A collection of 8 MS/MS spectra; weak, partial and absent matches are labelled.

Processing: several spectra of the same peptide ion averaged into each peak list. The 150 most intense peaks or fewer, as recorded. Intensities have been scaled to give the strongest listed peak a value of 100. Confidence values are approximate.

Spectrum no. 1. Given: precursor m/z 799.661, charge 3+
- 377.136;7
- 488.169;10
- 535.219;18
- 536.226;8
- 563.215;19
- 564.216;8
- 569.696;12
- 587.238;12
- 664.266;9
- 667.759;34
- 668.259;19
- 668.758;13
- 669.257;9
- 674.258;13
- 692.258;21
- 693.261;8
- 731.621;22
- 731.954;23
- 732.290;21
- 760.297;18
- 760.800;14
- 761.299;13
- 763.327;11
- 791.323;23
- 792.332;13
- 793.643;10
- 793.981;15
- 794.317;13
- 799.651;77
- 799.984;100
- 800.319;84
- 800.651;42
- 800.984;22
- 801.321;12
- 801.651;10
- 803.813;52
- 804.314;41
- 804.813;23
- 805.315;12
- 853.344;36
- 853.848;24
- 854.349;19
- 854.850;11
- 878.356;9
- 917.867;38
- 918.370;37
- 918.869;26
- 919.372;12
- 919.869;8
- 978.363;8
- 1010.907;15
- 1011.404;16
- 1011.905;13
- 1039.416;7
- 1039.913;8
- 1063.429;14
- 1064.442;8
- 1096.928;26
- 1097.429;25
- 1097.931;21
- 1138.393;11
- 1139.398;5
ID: GFN[+0.9840]GWEVSGQPVC[+57.0215]SC[+57.0215]TDAHC[+57.0215]K
P(correct): 99%
PTMs: deamidation on N3, carbamidomethylation on C13, carbamidomethylation on C15 and carbamidomethylation on C20
What each peak is: 377.136 (b4), 488.169 (int. N[+0.9840]GWE), 535.219 (a5), 536.226 (a5 13C), 563.215 (b5), 564.216 (b5 13C), 569.696 (y9++), 664.266 (a6), 667.759 (y11++), 668.259 (y11++ 13C), 668.758 (y11++ 13C2), 669.257 (y11++ 13C3), 692.258 (b6), 693.261 (b6 13C), 731.621 (y19+++), 731.954 (y19+++ 13C), 732.290 (y19+++ 13C2), 760.297 (y13++), 760.800 (y13++ 13C), 761.299 (y13++ 13C2), 763.327 (a7), 791.323 (b7), 792.332 (b7 13C), 793.643 (parent-H2O+++), 793.981 (parent-H2O+++ 13C), 794.317 (parent-H2O+++ 13C2), 799.651 (parent+++), 799.984 (parent+++ 13C), 800.319 (parent+++ 13C2), 800.651 (parent+++ 13C3), 803.813 (y14++), 804.314 (y14++ 13C), 804.813 (y14++ 13C2), 805.315 (y14++ 13C3), 853.344 (y15++), 853.848 (y15++ 13C), 854.349 (y15++ 13C2), 854.850 (y15++ 13C3), 878.356 (b8), 917.867 (y16++), 918.370 (y16++ 13C), 918.869 (y16++ 13C2), 919.372 (y16++ 13C3), 978.363 (y8), 1010.907 (y17++), 1011.404 (y17++ 13C), 1011.905 (y17++ 13C2), 1039.416 (y18++), 1039.913 (y18++ 13C), 1063.429 (b10), 1064.442 (b10 13C), 1096.928 (y19++), 1097.429 (y19++ 13C), 1097.931 (y19++ 13C2), 1138.393 (y9), 1139.398 (y9 13C)

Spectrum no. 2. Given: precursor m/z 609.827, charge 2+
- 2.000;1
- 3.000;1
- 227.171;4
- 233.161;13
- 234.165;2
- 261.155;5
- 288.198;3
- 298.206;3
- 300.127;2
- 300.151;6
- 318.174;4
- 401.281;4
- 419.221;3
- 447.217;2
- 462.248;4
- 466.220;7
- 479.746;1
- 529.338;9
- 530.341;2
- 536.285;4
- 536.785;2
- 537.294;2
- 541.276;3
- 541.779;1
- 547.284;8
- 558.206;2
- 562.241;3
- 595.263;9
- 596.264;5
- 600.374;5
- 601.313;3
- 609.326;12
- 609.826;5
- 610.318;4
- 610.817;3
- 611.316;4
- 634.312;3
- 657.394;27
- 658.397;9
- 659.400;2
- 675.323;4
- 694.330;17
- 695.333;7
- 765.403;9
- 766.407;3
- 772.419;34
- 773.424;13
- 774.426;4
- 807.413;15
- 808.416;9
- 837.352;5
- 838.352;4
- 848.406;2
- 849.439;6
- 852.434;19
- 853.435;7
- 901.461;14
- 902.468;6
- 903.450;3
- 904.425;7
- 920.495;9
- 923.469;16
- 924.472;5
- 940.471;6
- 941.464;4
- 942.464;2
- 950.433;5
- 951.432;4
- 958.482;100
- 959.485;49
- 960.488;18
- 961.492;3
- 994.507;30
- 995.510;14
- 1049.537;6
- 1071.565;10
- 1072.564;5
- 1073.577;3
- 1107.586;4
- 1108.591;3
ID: FLGEDGAQLLR
P(correct): 99%
PTMs: none
What each peak is: 227.171 (int. LL), 233.161 (a2), 234.165 (a2 13C), 261.155 (b2), 288.198 (y2), 300.151 (int. LGE), 318.174 (b3), 401.281 (y3), 419.221 (a4), 447.217 (b4), 479.746 (y9++), 529.338 (y4), 530.341 (y4 13C), 536.285 (y10++), 536.785 (y10++ 13C), 537.294 (y10++ 13C2), 562.241 (b5), 600.374 (y5), 609.826 (parent++), 610.318 (parent++ 13C), 610.817 (parent++ 13C2), 611.316 (parent++ 13C3), 657.394 (y6), 658.397 (y6 13C), 659.400 (y6 13C2), 772.419 (y7), 773.424 (y7 13C), 774.426 (y7 13C2), 901.461 (y8), 902.468 (y8 13C), 940.471 (y9-H2O), 941.464 (y9-H2O 13C), 942.464 (y9-H2O 13C2), 958.482 (y9), 959.485 (y9 13C), 960.488 (y9 13C2), 961.492 (y9 13C3), 1071.565 (y10), 1072.564 (y10 13C), 1073.577 (y10 13C2)

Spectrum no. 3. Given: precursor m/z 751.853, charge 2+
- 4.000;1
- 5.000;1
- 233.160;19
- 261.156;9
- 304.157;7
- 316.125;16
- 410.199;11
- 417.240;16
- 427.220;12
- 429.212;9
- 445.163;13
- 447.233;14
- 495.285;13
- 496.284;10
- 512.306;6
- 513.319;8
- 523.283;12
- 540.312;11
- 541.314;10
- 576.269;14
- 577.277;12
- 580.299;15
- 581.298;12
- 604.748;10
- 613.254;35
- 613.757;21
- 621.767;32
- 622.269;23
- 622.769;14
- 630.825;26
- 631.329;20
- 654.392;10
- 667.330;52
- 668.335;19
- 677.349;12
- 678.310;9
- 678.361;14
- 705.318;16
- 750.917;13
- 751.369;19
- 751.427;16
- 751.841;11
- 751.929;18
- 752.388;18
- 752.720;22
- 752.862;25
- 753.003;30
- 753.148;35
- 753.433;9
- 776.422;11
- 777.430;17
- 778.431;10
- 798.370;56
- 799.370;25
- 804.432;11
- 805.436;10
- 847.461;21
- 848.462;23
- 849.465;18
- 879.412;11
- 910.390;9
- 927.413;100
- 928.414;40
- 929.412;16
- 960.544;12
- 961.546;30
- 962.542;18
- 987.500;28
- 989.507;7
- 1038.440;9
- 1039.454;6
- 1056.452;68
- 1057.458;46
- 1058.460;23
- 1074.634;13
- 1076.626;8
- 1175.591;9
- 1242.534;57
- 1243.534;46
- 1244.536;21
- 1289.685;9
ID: FIWEEMSYLER
P(correct): 99%
PTMs: none
What each peak is: 233.160 (a2), 261.156 (b2), 304.157 (y2), 316.125 (int. WE), 417.240 (y3), 429.212 (int. IWE), 445.163 (int. WEE), 447.233 (b3), 576.269 (b4), 580.299 (y4), 581.298 (y4 13C), 613.254 (y9-NH3++), 613.757 (y9-NH3++ 13C), 621.767 (y9++), 622.269 (y9++ 13C), 622.769 (y9++ 13C2), 667.330 (y5), 668.335 (y5 13C), 678.310 (y10++), 705.318 (b5), 751.841 (parent++), 798.370 (y6), 799.370 (y6 13C), 910.390 (y7-NH3), 927.413 (y7), 928.414 (y7 13C), 929.412 (y7 13C2), 1038.440 (y8-H2O), 1039.454 (y8-H2O 13C), 1056.452 (y8), 1057.458 (y8 13C), 1058.460 (y8 13C2), 1242.534 (y9), 1243.534 (y9 13C), 1244.536 (y9 13C2)

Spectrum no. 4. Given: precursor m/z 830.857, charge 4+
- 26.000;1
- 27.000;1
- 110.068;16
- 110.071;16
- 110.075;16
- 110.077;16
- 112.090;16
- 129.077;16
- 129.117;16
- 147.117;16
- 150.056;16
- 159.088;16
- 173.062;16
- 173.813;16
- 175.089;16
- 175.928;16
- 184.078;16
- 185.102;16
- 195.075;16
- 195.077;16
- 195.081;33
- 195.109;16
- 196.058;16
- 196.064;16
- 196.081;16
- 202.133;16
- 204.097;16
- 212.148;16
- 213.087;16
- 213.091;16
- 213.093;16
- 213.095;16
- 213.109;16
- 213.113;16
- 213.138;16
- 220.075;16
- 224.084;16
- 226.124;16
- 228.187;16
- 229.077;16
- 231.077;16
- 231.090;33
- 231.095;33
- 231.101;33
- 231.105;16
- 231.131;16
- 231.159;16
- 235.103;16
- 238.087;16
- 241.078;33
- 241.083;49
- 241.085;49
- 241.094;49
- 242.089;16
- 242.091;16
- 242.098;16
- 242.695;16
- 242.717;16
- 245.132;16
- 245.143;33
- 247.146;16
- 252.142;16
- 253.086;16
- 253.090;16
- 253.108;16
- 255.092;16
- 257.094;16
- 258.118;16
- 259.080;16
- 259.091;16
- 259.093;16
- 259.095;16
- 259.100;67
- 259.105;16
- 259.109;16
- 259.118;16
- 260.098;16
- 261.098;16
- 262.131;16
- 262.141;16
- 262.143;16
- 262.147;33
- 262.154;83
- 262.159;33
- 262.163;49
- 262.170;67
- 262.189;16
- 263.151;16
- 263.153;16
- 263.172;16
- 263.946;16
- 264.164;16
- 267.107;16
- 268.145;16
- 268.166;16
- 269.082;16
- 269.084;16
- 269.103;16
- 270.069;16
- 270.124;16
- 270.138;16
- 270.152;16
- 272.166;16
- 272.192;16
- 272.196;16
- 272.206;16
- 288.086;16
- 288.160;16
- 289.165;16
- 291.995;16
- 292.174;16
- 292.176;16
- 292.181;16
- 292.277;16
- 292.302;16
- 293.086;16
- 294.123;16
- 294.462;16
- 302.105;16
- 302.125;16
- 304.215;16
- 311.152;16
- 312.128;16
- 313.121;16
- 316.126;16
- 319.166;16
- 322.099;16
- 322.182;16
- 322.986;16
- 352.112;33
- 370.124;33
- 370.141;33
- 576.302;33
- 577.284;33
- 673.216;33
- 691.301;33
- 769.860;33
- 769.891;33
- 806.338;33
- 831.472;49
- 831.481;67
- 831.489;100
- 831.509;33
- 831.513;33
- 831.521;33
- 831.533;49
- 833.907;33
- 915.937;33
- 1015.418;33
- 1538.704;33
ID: EEEEGDGNGGTESSLYKPLNAEAHDDGAADSR
P(correct): 60%
What each peak is: 110.071 (immonium H), 112.090 (immonium R-NH3), 129.117 (immonium R), 231.095 (a2), 241.083 (b2-H2O), 242.089 (b2-H2O 13C), 245.132 (y2-NH3), 259.093 (b2), 262.154 (y2), 370.124 (b3-H2O), 691.301 (y7), 769.860 (y15++), 806.338 (y8), 833.907 (y16++), 1538.704 (y15)

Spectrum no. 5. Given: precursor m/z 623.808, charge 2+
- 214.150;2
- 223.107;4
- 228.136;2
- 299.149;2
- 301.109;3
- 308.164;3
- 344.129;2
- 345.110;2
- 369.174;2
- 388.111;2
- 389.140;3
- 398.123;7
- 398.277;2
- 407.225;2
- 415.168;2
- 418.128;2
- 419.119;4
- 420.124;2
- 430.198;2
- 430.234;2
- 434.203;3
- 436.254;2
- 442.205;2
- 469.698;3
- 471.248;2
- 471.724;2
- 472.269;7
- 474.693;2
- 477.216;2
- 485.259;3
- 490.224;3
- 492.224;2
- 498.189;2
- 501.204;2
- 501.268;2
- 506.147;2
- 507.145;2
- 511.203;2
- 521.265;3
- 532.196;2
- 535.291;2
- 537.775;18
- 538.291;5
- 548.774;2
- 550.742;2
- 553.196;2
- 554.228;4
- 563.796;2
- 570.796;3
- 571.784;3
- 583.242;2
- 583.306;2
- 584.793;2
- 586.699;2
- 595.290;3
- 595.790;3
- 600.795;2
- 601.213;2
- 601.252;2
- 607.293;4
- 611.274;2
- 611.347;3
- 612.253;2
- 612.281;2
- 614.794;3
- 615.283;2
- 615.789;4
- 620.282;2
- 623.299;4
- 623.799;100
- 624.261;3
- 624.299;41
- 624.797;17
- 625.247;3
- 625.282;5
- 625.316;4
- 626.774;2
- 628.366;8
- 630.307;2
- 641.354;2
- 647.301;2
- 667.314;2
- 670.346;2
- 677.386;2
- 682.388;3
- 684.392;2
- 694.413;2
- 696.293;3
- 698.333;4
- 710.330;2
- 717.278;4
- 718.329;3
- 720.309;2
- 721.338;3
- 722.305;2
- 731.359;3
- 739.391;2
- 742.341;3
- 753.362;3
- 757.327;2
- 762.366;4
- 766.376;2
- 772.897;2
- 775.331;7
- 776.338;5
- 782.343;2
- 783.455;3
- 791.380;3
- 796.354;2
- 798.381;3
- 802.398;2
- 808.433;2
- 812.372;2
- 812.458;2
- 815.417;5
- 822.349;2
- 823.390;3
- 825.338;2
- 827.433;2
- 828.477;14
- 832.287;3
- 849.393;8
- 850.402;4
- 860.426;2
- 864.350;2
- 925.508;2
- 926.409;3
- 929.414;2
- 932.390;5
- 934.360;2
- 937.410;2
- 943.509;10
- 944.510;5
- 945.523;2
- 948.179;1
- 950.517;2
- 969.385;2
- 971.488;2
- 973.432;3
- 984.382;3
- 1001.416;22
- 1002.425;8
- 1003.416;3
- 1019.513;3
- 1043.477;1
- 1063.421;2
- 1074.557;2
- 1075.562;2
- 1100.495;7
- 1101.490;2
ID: GDMDSIRPEVK
P(correct): 99%
PTMs: none
What each peak is: 419.119 (b4), 420.124 (b4 13C), 472.269 (y4), 501.204 (b9++), 506.147 (b5), 507.145 (b5 13C), 537.775 (y9++), 550.742 (b10++), 595.290 (y10++), 595.790 (y10++ 13C), 601.213 (b6-H2O), 611.347 (y5-NH3), 614.794 (parent-H2O++), 615.283 (parent-NH3++), 623.799 (parent++), 624.299 (parent++ 13C), 624.797 (parent++ 13C2), 628.366 (y5), 757.327 (b7-H2O), 775.331 (b7), 776.338 (b7 13C), 828.477 (y7), 925.508 (y8-H2O), 943.509 (y8), 944.510 (y8 13C), 945.523 (y8 13C2), 973.432 (a9), 984.382 (b9-NH3), 1001.416 (b9), 1002.425 (b9 13C), 1003.416 (b9 13C2), 1074.557 (y9), 1075.562 (y9 13C), 1100.495 (b10), 1101.490 (b10 13C)

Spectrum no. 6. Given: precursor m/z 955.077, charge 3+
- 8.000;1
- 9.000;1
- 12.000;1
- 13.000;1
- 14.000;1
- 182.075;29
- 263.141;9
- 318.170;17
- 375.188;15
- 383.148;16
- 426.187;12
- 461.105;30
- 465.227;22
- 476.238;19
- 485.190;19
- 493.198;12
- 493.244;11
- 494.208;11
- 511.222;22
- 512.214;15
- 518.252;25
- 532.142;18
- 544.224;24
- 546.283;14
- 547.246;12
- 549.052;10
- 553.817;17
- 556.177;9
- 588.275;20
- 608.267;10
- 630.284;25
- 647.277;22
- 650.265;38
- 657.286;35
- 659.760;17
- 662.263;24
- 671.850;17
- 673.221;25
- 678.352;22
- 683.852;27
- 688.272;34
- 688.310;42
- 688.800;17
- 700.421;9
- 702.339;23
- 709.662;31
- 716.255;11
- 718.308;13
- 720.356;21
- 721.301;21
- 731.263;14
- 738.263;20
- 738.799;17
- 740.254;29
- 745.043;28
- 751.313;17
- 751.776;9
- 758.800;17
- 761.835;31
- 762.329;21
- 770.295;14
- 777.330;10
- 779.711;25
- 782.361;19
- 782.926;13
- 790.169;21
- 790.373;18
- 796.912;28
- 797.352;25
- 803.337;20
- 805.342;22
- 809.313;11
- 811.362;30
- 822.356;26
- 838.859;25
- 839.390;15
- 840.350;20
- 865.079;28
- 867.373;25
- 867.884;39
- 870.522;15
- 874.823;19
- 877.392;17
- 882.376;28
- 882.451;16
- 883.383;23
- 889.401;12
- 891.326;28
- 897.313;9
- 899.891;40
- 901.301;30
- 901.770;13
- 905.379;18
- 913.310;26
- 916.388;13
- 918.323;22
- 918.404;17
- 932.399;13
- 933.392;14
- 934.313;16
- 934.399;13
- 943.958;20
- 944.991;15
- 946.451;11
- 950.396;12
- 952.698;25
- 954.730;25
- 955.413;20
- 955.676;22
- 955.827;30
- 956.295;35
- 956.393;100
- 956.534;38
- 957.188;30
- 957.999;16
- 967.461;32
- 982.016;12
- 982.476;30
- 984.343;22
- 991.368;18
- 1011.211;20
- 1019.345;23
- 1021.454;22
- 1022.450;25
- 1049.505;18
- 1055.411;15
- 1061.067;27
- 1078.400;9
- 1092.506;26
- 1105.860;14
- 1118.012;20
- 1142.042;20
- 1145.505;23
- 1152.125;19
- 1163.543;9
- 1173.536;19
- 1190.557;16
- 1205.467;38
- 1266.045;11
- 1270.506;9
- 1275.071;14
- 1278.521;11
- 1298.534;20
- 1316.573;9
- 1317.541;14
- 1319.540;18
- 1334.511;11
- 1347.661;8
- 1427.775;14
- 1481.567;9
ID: FSEQSATAGAAAADPFASAGAAADDDDLYS
P(correct): 90%
PTMs: none
What each peak is: 650.265 (b6), 751.313 (b7), 805.342 (b8-NH3), 822.356 (b8), 913.310 (y8), 932.399 (b10-H2O), 933.392 (b10-NH3), 934.399 (b10-NH3 13C), 950.396 (b10), 984.343 (y9), 1021.454 (b11), 1022.450 (b11 13C), 1055.411 (y10), 1092.506 (b12), 1145.505 (b13-H2O), 1163.543 (b13), 1270.506 (y13), 1278.521 (b14)

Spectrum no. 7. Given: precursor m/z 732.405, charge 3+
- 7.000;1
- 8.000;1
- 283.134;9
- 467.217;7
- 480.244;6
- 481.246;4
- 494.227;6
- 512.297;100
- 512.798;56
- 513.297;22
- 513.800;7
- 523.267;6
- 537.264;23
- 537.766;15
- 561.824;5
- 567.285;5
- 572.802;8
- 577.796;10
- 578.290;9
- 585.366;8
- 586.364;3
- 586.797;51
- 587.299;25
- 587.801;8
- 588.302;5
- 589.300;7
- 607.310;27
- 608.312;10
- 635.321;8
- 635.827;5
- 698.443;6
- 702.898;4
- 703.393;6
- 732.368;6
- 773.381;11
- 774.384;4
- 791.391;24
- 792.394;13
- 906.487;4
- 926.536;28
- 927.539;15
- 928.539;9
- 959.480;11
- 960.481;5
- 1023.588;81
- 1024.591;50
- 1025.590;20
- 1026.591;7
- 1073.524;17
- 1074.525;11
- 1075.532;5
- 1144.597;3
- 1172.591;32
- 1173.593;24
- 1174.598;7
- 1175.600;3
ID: EHGGLLPSPANVPPMLSIPLR
P(correct): 90%
PTMs: none
What each peak is: 283.134 (int. PAN), 467.217 (int. PSPAN), 480.244 (b10++), 494.227 (b5), 512.297 (y9++), 512.798 (y9++ 13C), 513.297 (y9++ 13C2), 513.800 (y9++ 13C3), 537.264 (b11++), 537.766 (b11++ 13C), 561.824 (y10++), 577.796 (b12-H2O++), 578.290 (b12-NH3++), 585.366 (y5), 586.364 (y5 13C), 586.797 (b12++), 587.299 (b12++ 13C), 587.801 (b12++ 13C2), 588.302 (b12++ 13C3), 589.300 (b6-H2O), 607.310 (b6), 608.312 (b6 13C), 635.321 (b13++), 635.827 (b13++ 13C), 698.443 (y6), 702.898 (y13++), 703.393 (y13++ 13C), 773.381 (b8-H2O), 774.384 (b8-H2O 13C), 791.391 (b8), 792.394 (b8 13C), 926.536 (y8), 927.539 (y8 13C), 928.539 (y8 13C2), 959.480 (b10), 960.481 (b10 13C), 1023.588 (y9), 1024.591 (y9 13C), 1025.590 (y9 13C2), 1026.591 (y9 13C3), 1073.524 (b11), 1074.525 (b11 13C), 1075.532 (b11 13C2), 1144.597 (a12), 1172.591 (b12), 1173.593 (b12 13C), 1174.598 (b12 13C2), 1175.600 (b12 13C3)

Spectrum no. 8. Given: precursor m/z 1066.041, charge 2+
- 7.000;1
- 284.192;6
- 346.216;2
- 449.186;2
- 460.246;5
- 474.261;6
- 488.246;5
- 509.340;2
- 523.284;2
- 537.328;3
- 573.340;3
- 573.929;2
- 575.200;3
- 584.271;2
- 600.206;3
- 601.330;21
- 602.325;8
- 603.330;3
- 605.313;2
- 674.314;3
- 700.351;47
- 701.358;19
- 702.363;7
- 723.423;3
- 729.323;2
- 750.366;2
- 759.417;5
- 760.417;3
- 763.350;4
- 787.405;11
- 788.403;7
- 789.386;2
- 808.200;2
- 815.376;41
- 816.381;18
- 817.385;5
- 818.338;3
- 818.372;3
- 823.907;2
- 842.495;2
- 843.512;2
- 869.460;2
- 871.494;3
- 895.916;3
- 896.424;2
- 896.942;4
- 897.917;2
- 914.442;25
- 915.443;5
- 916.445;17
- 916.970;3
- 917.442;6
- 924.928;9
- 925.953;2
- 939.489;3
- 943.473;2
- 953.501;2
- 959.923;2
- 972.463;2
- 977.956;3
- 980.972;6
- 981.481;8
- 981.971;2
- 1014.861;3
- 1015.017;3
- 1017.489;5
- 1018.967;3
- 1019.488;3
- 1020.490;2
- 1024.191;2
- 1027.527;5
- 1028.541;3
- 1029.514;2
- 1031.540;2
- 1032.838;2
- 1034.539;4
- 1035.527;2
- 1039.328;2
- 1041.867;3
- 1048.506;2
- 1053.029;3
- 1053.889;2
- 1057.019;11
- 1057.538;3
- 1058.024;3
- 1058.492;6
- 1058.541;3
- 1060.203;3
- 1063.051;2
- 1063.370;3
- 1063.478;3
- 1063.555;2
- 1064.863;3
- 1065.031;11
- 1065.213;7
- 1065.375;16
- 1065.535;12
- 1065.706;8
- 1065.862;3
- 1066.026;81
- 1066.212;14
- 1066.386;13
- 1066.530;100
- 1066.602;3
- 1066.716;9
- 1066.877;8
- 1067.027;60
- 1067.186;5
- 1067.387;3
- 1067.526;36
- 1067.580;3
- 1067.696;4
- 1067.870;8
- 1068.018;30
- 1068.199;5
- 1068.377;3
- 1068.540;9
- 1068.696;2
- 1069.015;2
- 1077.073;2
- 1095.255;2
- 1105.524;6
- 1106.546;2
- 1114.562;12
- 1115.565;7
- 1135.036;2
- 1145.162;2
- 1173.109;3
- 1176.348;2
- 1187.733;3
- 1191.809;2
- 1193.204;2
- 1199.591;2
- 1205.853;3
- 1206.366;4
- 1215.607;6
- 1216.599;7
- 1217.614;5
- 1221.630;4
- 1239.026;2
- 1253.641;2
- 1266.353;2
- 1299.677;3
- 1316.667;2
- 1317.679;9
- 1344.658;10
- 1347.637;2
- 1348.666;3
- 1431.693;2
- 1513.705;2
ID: GIIGM[+15.9949]LWETSLVDPEEGIR
P(correct): 99%
PTMs: oxidation on M5
What each peak is: 284.192 (b3), 460.246 (a5), 474.261 (y4), 488.246 (b5), 537.328 (b6-CH4SO), 573.340 (a6), 601.330 (b6), 602.325 (b6 13C), 603.330 (b6 13C2), 700.351 (y6), 701.358 (y6 13C), 702.363 (y6 13C2), 759.417 (a7), 760.417 (a7 13C), 787.405 (b7), 788.403 (b7 13C), 815.376 (y7), 816.381 (y7 13C), 817.385 (y7 13C2), 895.916 (y15++), 896.424 (y15++ 13C), 914.442 (y8), 915.443 (y8 13C), 916.445 (b8), 917.442 (b8 13C), 953.501 (b9-CH4SO), 972.463 (y17-NH3++), 980.972 (y17++), 981.481 (y17++ 13C), 981.971 (y17++ 13C2), 1017.489 (b9), 1027.527 (y9), 1028.541 (y9 13C), 1057.019 (parent-H2O++), 1057.538 (parent-H2O++ 13C), 1058.024 (parent-H2O++ 13C2), 1058.541 (parent-H2O++ 13C3), 1066.026 (parent++), 1066.530 (parent++ 13C), 1114.562 (y10), 1115.565 (y10 13C), 1199.591 (b11-H2O), 1215.607 (y11), 1216.599 (y11 13C), 1217.614 (y11 13C2), 1316.667 (b12), 1344.658 (y12), 1431.693 (b13), 1513.705 (y13-NH3)

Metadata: Taxonomy: Zea mays. Fragmentation technique: CID.